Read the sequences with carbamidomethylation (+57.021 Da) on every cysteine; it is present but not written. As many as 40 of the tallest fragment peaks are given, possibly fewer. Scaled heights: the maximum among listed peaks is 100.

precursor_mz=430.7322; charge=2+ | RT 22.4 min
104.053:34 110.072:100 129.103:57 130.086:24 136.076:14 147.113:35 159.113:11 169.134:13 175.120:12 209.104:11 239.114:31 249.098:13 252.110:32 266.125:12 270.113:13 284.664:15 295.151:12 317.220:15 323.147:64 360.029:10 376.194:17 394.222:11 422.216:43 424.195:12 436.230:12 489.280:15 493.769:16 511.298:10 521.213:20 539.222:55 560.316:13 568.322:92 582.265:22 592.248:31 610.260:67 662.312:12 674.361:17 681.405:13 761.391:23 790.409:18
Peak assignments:
175.120,y1 +R
376.194,y3 +SN
489.280,y4 +I
560.316,y5 +A
674.361,y6 +N
761.391,y7 +S
159.113,a2
422.216,precursor-NH3++
Candidates, best first:
* VSNAISNR: 0.90
Elemental formula: C34H61N13O13 | Precursor mass error: -1.5 ppm | Backbone bonds with an ion: 6 of 7 | Source protein: tyrosinase (A0A8R2R5Q3) | Measured neutral mass: 859.450 Da | Stretches of unproven order: S6-N7
Probably co-isolated: HTQGDALGGHAVK, charge 3, m/z 430.89; its peaks: y1 147.113, b2 239.114, y3 317.220, b4 424.195, y5 511.298, b5 539.222, y6 568.322, b6 610.260, y7 681.405

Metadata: This one is from Bombyx mori. Sample details: material: whole animal; time: pupa, day 3 post-pupation; stage: pupa. Proteins were cut into peptides with trypsin. Instrument: Orbitrap Exploris 480 (fragmentation by HCD).